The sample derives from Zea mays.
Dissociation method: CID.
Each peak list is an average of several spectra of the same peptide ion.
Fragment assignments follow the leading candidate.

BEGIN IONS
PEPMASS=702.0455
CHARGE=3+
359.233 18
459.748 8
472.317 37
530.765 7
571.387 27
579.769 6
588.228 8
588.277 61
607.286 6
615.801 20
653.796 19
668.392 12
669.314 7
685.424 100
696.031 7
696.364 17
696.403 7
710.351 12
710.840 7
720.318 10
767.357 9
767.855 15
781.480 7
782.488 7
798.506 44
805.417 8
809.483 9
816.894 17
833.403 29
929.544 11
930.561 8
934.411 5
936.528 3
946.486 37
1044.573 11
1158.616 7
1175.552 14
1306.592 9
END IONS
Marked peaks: 685.424 is y(6), 588.277 is b(10)^2, 798.506 is y(7), 472.317 is y(4), 946.486 is b(8), 833.403 is b(7), 571.387 is y(5), 653.796 is b(11)^2, 359.233 is y(3), 696.364 is parent-NH3^3, 816.894 is b(14)^2, 767.855 is b(13)^2 isotope, 1175.552 is b(10), 668.392 is y(6)-NH3, 1044.573 is y(9), 929.544 is y(8), 720.318 is b(6), 767.357 is b(13)^2, 1306.592 is b(11), 805.417 is a(7), 930.561 is y(8) isotope, 696.031 is parent-H2O^3, 530.765 is b(9)^2, 781.480 is y(7)-NH3, 1158.616 is y(10), 579.769 is b(10)-NH3^2
Rank 1: LQEHPDLINDMLNVLALR
Conf.: 99%
Mods: none; Monoisotopic mass: 2103.1147 Da; Backbone bonds with an ion: 10 of 17; Residues the ladder does not order: L1-D6, A16-R18